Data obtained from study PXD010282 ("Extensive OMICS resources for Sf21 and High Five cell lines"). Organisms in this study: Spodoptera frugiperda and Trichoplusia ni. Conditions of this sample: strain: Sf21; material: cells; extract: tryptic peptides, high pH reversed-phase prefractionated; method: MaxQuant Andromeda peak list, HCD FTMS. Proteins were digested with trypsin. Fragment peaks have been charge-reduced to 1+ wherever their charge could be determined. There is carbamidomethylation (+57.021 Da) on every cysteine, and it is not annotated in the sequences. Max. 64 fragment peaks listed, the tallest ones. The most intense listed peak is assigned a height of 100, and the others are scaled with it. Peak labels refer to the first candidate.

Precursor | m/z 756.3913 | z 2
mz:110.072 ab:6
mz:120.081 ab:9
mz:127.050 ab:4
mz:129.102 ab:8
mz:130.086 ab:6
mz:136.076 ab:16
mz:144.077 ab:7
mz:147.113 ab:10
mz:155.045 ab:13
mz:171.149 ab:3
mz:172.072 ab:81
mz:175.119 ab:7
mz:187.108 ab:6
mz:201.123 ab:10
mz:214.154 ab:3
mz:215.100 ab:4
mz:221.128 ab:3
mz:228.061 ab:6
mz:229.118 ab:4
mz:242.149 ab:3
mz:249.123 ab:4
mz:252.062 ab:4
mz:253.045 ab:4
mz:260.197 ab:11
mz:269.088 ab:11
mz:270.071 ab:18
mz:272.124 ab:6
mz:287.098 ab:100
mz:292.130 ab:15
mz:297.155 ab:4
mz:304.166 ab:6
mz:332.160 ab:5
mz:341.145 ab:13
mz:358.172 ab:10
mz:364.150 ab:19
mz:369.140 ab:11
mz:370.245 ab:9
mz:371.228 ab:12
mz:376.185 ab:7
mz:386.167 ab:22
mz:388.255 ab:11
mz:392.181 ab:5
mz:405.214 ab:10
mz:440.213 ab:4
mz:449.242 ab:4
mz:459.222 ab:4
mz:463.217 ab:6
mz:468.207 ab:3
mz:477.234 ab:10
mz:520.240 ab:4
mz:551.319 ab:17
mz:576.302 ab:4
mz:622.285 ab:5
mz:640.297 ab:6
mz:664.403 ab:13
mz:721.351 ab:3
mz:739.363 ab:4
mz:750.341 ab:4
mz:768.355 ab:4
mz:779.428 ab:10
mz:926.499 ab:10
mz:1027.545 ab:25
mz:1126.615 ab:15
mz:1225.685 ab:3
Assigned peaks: 147.11 y(1) +K, 260.20 y(2) +I, 388.26 y(3) +Q, 551.32 y(4) +Y, 664.40 y(5) +L, 779.43 y(6) +D, 926.50 y(7) +F, 1027.55 y(8) +T, 1126.62 y(9) +V, 1225.69 y(10) +V, 172.07 b(2) +NG, 287.10 b(3) +D, 386.17 b(4) +V, 129.10 y(1)-H2O, 130.09 y(1)-NH3, 370.25 y(3)-H2O, 371.23 y(3)-NH3, 155.05 b(2)-NH3, 269.09 b(3)-H2O, 270.07 b(3)-NH3, 369.14 b(4)-NH3, 468.21 b(5)-NH3, 144.08 a(2), 358.17 a(4), 187.11 DV-CO internal, 201.12 VT internal, 214.15 QI-CO internal, 215.10 DV internal, 221.13 TF-CO internal, 229.12 DL internal, 242.15 QI internal, 249.12 TF internal, 272.12 GDV internal, 292.13 YQ internal, 364.15 TFD internal, 376.19 FDL internal, 392.18 DLY internal, 405.21 LYQ internal, 463.22 VTFD internal, 477.23 TFDL internal, 520.24 DLYQ internal, 120.08 immonium F, 136.08 immonium Y
Best match: NGDVVTFDLYQIK (high, 99%)
Matched intensity: 85% | Observed mass: 1510.768 Da | Residues the ladder does not order: N1-G2